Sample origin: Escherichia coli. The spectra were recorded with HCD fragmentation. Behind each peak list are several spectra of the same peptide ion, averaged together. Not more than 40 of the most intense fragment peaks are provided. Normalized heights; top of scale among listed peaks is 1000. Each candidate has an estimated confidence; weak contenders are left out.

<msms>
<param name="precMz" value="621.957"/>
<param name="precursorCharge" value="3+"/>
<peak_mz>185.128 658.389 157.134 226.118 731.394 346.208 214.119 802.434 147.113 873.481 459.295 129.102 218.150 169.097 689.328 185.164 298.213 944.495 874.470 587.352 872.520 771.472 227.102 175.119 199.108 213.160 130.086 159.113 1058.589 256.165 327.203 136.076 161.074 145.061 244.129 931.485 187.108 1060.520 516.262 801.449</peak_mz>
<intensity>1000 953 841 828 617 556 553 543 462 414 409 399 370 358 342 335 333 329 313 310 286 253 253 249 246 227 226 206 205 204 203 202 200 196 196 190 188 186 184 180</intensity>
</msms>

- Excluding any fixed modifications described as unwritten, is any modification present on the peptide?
  Yes, the peptide is modified: glutathionylation on C7.

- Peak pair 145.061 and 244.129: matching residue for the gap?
  A residue mass of 99.068, that of valine (V), matches the observed gap of 99.068.

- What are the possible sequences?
  1. GSVNPEC[+305.0682]TLAQLGAAK, 99%

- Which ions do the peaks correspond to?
  147.113 -> y1, 218.150 -> y2, 346.208 -> y4, 459.295 -> y5, 587.352 -> y6, 658.389 -> y7, 771.472 -> y8, 872.520 -> y9, 145.061 -> b2, 244.129 -> b3, 129.102 -> y1-H2O, 130.086 -> y1-NH3, 226.118 -> b3-H2O

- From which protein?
  Isocitrate lyase (aceA, P0A9G6), residues 37 to 52.